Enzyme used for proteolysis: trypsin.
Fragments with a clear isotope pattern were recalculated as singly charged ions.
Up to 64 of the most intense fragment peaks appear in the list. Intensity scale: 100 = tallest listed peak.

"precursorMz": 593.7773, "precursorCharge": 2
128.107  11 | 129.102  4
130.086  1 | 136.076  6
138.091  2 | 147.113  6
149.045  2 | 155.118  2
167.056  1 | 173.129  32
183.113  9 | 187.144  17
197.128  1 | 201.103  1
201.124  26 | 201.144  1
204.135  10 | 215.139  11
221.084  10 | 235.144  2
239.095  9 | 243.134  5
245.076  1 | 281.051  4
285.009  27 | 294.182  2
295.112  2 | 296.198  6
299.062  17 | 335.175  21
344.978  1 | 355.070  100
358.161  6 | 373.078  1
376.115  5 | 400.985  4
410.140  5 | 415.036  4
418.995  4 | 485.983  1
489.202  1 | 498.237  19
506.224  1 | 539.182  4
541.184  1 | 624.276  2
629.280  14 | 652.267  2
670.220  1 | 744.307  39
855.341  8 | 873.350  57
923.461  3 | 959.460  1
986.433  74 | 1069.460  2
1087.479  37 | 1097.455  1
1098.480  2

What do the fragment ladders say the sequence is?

The neutral mass of the precursor (m/z 593.7773, 2+) is 1185.540 Da.

The y series is read from the C-terminus and starts from water plus a proton (19.018):
y1 147.113: +128.095 = K
y2 204.135: +57.022 = G
y3 335.175: +131.040 = M
y4 498.237: +163.062 = Y
y5 629.280: +131.043 = M
y6 744.307: +115.027 = D
y7 873.350: +129.043 = E
y8 986.433: +113.083 = L/I
y9 1087.479: +101.046 = T
From the last y ion to the whole peptide (MH+): 99.07 = V

The match is VTLEDMYMGK (calculated mass 1185.541 Da). Note that the steps do not separate L from I.

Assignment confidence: 99%
Identified fragments: 986.433: y8, 873.350: y7, 744.307: y6, 1087.479: y9, 173.129: a2, 201.124: b2, 335.175: y3, 498.237: y4, 187.144: int(TL-CO), 629.280: y5, 215.139: int(TL), 204.135: y2, 183.113: b2-H2O, 855.341: y7-H2O, 358.161: int(LED), 296.198: b3-H2O, 136.076: imm Y, 147.113: y1, 410.140: int(DMY), 243.134: int(LE), 129.102: y1-H2O, 539.182: int(EDMY), 295.112: int(MY), 130.086: y1-NH3, 489.202: int(LEDM), 245.076: int(ED), 197.128: int(TL-H2O)